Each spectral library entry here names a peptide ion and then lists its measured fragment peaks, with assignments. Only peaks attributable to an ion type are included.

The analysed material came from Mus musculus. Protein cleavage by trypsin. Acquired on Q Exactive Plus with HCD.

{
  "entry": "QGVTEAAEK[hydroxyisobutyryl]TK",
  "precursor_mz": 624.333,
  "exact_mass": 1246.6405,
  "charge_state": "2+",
  "ms2": [[101.071,15,"a1"],[129.102,32,"y1-H2O"],[130.086,16,"y1-NH3"],[147.113,34,"y1"],[168.077,41,"b2-H2O"],[186.088,48,"b2"],[231.098,23,"TE internal"],[240.134,36,"GVT-H2O internal"],[248.161,34,"y2"],[258.146,17,"GVT internal"],[267.145,21,"b3-H2O"],[268.129,38,"b3-NH3"],[285.156,49,"b3"],[344.182,13,"EK[hydroxyisobutyryl] internal"],[369.175,26,"b4-NH3"],[397.209,24,"AEK[hydroxyisobutyryl]-H2O internal"],[415.221,17,"AEK[hydroxyisobutyryl] internal"],[462.295,50,"y3"],[573.329,13,"y4-H2O"],[615.322,58,"prec-H2O²⁺"],[662.376,54,"y5"],[733.411,100,"y6"],[768.362,15,"b8-H2O"],[844.446,18,"y7-H2O"],[862.457,45,"y7"],[963.503,78,"y8"],[1062.573,14,"y9"],[1119.594,23,"y10"]]
}
How sure: probable

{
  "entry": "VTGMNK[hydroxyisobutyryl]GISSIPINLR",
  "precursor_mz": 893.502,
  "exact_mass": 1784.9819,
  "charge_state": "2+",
  "ms2": [[173.128,7,"a2"],[175.120,17,"y1"],[183.112,6,"b2-H2O"],[240.136,19,"b3-H2O"],[258.145,11,"b3"],[288.203,7,"y2"],[325.187,10,"PIN internal"],[329.183,16,"NK[hydroxyisobutyryl] internal"],[385.246,10,"K[hydroxyisobutyryl]GI internal"],[386.205,7,"NK[hydroxyisobutyryl]G internal"],[402.249,11,"y3"],[404.162,5,"TGMN internal"],[595.358,17,"y5-NH3"],[612.384,100,"y5"],[700.338,6,"b6-NH3"],[717.364,7,"b6"],[725.468,11,"y6"],[757.365,7,"b7-NH3"],[812.511,22,"y7"],[899.533,94,"y8"],[1012.627,28,"y9"],[1051.623,6,"y10-H2O"],[1069.637,100,"y10"],[1283.771,26,"y11"],[1397.825,20,"y12"],[1585.891,6,"y14"]]
}
How sure: probable

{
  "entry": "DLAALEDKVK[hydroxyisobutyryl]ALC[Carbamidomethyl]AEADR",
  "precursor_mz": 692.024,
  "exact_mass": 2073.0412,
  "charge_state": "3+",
  "ms2": [[157.134,8,"LA-CO internal"],[175.120,32,"y1"],[185.129,11,"LA internal"],[201.124,100,"a2"],[229.119,66,"b2"],[244.130,17,"DK internal"],[300.156,46,"b3"],[361.186,8,"y3"],[371.193,15,"b4"],[490.229,6,"y4"],[561.267,12,"y5"],[673.862,11,"y11²⁺"],[674.362,12,"y11²⁺ isotope"],[721.298,25,"y6"],[731.379,15,"y12²⁺"],[786.890,9,"y13-H2O²⁺"],[795.894,6,"y13²⁺"],[834.379,24,"y7"],[852.431,9,"y14²⁺"],[879.436,7,"y15-NH3²⁺"],[887.965,6,"y15²⁺"],[905.421,44,"y8"],[1119.554,43,"y9"],[1218.619,36,"y10"],[1461.732,7,"y12"]]
}
How sure: probable

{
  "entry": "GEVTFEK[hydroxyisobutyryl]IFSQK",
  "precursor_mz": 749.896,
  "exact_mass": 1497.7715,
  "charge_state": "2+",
  "ms2": [[101.071,23,"immonium Q"],[102.055,19,"immonium E"],[120.081,100,"immonium F"],[129.103,47,"y1-H2O"],[130.086,27,"y1-NH3"],[147.113,54,"y1"],[159.076,51,"a2"],[183.112,20,"VT-H2O internal"],[187.072,93,"b2"],[201.124,46,"VT internal"],[221.128,28,"TF-CO internal"],[229.119,20,"EV internal"],[249.124,24,"TF internal"],[258.146,24,"a3"],[286.141,21,"b3"],[326.173,27,"EK[hydroxyisobutyryl]-H2O internal"],[344.184,33,"EK[hydroxyisobutyryl] internal"],[362.205,65,"y3"],[369.178,18,"b4-H2O"],[491.256,45,"y4-H2O"],[509.274,74,"y4"],[622.355,40,"y5"],[836.493,43,"y6"],[965.536,55,"y7"],[1213.641,30,"y9"]]
}
How sure: probable